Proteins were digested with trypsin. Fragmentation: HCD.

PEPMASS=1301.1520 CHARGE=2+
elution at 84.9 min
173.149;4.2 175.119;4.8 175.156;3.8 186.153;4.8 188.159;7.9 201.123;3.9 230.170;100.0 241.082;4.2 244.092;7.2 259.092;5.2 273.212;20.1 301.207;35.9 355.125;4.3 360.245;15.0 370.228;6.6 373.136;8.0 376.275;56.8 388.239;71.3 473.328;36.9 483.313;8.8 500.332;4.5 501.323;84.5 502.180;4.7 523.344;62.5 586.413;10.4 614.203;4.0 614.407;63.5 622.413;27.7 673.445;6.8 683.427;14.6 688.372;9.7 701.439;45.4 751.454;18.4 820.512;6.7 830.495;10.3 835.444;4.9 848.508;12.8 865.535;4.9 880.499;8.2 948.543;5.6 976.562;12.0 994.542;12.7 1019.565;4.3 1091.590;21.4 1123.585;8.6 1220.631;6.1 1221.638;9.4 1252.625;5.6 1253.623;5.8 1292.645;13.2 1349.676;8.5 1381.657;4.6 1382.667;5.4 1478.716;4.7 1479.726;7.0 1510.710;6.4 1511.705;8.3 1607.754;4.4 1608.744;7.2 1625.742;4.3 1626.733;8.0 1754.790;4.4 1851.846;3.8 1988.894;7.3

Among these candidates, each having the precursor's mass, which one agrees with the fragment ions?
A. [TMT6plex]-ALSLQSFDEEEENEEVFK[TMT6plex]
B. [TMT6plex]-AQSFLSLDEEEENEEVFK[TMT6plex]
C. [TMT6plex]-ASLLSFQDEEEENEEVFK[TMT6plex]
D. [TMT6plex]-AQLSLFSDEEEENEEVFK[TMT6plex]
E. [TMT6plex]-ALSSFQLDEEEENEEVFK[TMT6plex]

[TMT6plex]-ASLLSFQDEEEENEEVFK[TMT6plex], option C.

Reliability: 0.99
Marked peaks:
ion	m/z
internal SL	201.123
tag ion	230.170
internal EE-H2O	241.082
internal QD	244.092
internal EE	259.092
a1+	273.212
b1+	301.207
internal QDE-H2O	355.125
a2+	360.245
b2-H2O+	370.228
internal QDE	373.136
y1+	376.275
b2+	388.239
a3+	473.328
b3-H2O+	483.313
b3+	501.323
internal QDEE	502.180
y2+	523.344
a4+	586.413
b4+	614.407
y3+	622.413
a5+	673.445
b5-H2O+	683.427
b5+	701.439
y4+	751.454
a6+	820.512
b6-H2O+	830.495
b6+	848.508
y5+	880.499
b7+	976.562
y6+	994.542
b8+	1091.590
y7+	1123.585
b9+	1220.631
y8+	1252.625
y8+ isotope	1253.623
precursor-NH3++	1292.645
b10+	1349.676
y9+	1381.657
y9+ isotope	1382.667
b11+	1478.716
b11+ isotope	1479.726
y10+	1510.710
y10+ isotope	1511.705
b12+	1607.754
b12+ isotope	1608.744
y11+	1625.742
y11+ isotope	1626.733